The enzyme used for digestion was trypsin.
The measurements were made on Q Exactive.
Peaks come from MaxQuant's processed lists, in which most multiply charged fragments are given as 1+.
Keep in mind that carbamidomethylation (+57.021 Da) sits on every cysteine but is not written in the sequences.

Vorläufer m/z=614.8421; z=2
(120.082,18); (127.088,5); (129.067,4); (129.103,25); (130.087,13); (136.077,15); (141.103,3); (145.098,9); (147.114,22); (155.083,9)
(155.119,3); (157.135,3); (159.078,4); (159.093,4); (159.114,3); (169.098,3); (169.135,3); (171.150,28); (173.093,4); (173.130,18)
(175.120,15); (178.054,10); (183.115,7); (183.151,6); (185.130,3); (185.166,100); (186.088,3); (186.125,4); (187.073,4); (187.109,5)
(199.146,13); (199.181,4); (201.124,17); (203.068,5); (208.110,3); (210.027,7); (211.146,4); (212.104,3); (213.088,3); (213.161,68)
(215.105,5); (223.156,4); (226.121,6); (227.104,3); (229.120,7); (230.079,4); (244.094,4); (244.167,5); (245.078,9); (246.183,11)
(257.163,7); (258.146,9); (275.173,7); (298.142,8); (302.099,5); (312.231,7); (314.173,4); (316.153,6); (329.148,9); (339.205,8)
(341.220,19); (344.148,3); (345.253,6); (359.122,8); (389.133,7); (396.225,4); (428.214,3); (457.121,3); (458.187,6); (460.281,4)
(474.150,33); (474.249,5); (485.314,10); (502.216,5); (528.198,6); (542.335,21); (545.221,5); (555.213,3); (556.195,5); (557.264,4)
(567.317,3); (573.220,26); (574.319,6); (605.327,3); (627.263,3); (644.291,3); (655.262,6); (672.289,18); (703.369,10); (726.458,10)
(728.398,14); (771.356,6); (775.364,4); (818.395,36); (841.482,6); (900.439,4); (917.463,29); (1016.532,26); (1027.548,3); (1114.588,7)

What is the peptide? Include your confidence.
LVVVDENDVVK [0.99]

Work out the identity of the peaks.
185.17 a2; 213.16 b2; 818.40 y7; 474.15 DEND internal; 917.46 y8; 1016.53 y9; 129.10 y1-H2O; 147.11 y1; 130.09 y1-NH3; 246.18 y2; 703.37 y6; 329.15 NDV internal; 359.12 DEN internal; 312.23 b3; 345.25 y3; 574.32 y5; 314.17 VVD internal; 460.28 y4; 900.44 y8-NH3; 344.15 VDE internal; 428.21 NDVV internal

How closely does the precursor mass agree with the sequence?
That is an error of -1.2 ppm, since the calculated m/z is 614.8428.

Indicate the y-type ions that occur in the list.
y1, y2, y3, y4, y5, y6, y7, y8 and y9.

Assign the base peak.
You are looking at a2 at m/z 185.166, which corresponds to the first 2 residues (LV), charge 1+, minus CO.